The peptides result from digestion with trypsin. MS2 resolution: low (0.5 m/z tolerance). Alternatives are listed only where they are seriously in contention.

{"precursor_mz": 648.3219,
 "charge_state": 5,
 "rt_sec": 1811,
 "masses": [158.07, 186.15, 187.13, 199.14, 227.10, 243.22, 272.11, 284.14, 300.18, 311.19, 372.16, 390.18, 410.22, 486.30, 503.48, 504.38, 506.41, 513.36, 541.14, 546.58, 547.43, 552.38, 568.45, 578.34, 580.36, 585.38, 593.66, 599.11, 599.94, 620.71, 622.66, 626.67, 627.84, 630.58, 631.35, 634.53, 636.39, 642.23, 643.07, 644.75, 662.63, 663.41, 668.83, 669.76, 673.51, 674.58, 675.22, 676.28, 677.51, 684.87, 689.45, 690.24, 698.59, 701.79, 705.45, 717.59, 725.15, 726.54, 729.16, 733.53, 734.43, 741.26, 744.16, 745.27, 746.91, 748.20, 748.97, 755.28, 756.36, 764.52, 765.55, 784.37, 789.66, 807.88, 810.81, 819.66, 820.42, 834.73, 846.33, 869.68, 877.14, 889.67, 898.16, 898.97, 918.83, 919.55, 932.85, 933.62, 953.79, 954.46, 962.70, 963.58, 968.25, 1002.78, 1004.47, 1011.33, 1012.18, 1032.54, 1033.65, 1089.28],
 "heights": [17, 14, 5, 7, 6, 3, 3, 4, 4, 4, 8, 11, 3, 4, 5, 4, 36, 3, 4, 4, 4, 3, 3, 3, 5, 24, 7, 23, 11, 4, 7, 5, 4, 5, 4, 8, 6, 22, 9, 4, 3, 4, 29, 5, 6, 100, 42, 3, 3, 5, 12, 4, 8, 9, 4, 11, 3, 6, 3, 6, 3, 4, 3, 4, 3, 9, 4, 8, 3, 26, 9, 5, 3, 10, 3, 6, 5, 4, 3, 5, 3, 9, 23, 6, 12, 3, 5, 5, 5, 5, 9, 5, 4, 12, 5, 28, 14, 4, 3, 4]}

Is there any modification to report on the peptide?
Affirmative: oxidation on M8.

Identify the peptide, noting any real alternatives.
1. NAGEIGEM[+15.9949]KDGVPEGTQLQAHRNPTYRPR (0.99)

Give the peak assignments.
  158.07 a2+ or y1-NH3+
  186.15 b2+
  272.11 y2+
  372.16 b4+
  599.11 y9++ or y15+++
  642.23 y16+++
  674.58 y17+++
  675.22 y5-NH3+
  676.28 y5-NH3+ iso1
  755.28 y12++
  898.16 y15++
  918.83 y24+++
  962.70 y16++
  1011.33 y17++

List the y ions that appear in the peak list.
y2, y12, y15, y16, y17 and y24.

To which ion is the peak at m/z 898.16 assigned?
At m/z 898.16 the ion is y15++, which denotes the last 15 residues (GTQLQAHRNPTYRPR), charge 2+.

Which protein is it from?
Isoform 2 of Y-box-binding protein 3 (Ybx3, Q9JKB3-2), residues 183 to 211 (shared; other genes: 2).